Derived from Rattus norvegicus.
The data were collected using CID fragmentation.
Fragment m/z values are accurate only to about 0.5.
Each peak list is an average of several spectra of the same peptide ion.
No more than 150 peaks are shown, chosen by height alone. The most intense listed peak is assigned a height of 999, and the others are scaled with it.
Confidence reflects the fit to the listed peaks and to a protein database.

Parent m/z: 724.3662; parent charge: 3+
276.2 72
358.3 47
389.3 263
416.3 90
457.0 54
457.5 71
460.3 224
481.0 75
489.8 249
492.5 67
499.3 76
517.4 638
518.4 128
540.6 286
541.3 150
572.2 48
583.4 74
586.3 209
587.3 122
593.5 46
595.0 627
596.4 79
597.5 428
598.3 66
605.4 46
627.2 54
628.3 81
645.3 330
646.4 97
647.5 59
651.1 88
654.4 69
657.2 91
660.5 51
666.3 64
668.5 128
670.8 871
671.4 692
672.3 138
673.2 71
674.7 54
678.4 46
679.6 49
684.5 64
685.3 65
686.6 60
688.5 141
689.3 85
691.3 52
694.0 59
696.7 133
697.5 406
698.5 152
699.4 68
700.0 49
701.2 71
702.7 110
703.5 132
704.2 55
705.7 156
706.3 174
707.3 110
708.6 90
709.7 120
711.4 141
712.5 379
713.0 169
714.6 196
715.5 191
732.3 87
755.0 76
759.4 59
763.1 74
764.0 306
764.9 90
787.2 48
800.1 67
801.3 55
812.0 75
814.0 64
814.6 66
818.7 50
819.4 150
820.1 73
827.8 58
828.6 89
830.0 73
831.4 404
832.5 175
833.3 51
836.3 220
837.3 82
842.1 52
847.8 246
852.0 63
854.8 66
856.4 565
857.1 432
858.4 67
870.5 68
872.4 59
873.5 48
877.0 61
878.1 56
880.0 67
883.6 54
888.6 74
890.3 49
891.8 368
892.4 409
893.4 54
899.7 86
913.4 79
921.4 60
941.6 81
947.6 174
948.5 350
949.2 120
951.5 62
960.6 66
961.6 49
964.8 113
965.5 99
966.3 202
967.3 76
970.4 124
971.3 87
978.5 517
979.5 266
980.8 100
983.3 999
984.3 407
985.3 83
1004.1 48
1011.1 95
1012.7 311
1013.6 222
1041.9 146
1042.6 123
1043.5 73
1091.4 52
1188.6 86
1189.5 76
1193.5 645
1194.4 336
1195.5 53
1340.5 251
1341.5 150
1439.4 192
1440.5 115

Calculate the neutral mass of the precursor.
Neutral mass: 2170.077 Da; formula: (m/z − 1.00728) × 3.

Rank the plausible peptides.
LGVENC(cam)YFPIFVSQGALEK (prob. 0.99)

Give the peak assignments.
983.3 -> b8, 670.8 -> b11 2+, 1193.5 -> b10, 517.4 -> y5, 595.0 -> y11 2+, 856.4 -> b15 2+, 978.5 -> y9, 597.5 -> b10 2+, 892.4 -> b16 2+, 984.3 -> b8 iso1, 831.4 -> y8, 948.5 -> b17 2+, 1194.4 -> b10 iso1, 645.3 -> y6, 1012.7 -> b18 2+, 764.0 -> b13 2+, 540.6 -> b9 2+, 979.5 -> y9 iso1, 389.3 -> y3, 1340.5 -> b11, 489.8 -> y9 2+, 460.3 -> y4, 836.3 -> b7, 966.3 -> b8-NH3, 832.5 -> y8 iso1, 1341.5 -> b11 iso1, 711.4 -> b12-H2O 2+, 518.4 -> y5 iso1, 668.5 -> y12 2+, 646.4 -> y6 iso1, 416.3 -> y8 2+, 732.3 -> y7, 1188.6 -> y11, 837.3 -> b7 iso1, 628.3 -> y6-NH3, 967.3 -> b8-NH3 iso1, 1189.5 -> y11 iso1, 830.0 -> y14 2+, 276.2 -> y2, 951.5 -> y16 2+

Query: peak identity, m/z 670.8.
At m/z 670.8 the ion is b11 2+, which denotes the first 11 residues (LGVENCYFPIF), charge 2+.

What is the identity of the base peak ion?
You are looking at b8 at m/z 983.3, which corresponds to the first 8 residues (LGVENCYF), charge 1+.